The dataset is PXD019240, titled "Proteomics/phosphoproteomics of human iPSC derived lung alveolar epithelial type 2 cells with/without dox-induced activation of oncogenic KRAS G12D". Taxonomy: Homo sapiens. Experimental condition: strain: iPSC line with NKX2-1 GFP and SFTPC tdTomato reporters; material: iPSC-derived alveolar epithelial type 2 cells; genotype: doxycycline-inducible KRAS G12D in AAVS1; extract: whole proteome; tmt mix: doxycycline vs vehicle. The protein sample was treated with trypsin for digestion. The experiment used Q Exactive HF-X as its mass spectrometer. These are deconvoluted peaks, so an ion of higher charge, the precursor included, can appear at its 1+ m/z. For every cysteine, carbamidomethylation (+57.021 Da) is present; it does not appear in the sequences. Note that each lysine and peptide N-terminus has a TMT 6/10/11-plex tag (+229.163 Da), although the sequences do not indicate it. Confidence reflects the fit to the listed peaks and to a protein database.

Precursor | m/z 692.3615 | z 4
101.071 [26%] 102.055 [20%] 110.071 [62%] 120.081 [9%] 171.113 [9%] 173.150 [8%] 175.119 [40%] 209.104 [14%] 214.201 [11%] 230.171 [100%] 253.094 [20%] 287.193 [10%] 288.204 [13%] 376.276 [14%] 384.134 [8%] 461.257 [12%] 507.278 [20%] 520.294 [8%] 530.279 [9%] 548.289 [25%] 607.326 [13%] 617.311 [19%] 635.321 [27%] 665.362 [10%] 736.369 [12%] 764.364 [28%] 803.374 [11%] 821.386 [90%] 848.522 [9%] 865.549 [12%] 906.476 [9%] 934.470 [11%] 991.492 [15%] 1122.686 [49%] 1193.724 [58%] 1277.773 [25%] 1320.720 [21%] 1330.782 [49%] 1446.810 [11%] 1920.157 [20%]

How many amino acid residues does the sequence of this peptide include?
It contains 23 residues.

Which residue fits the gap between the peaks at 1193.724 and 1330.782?
Between the peaks lies a gap of 137.058, matching histidine (H), for which the residue mass is 137.059.

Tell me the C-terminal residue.
Arginine, written R.

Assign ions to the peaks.
y1 +R = 175.119, y5 = 865.549, y8 +GTV = 1122.686, y9 +A = 1193.724, y10 +H = 1330.782, b1 +G = 287.193, b3 +SS = 461.257, b4 +S = 548.289, b5 +S = 635.321, b6 +E = 764.364, b7 +G = 821.386, b8 +L = 934.470, b9 +G = 991.492, y5-NH3 = 848.522, b4-H2O = 530.279, b5-H2O = 617.311, b7-H2O = 803.374, a4 = 520.294, a5 = 607.326, a6 = 736.369, a8 = 906.476, internal GL = 171.113, internal HA = 209.104, internal DH = 253.094, internal MDH = 384.134, immonium Q = 101.071, immonium E = 102.055, immonium H = 110.071, immonium F = 120.081, cleaved tag = 230.171

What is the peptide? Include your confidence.
1. GSSSSEGLGAQMDHAGTVSVFKR (almost certain)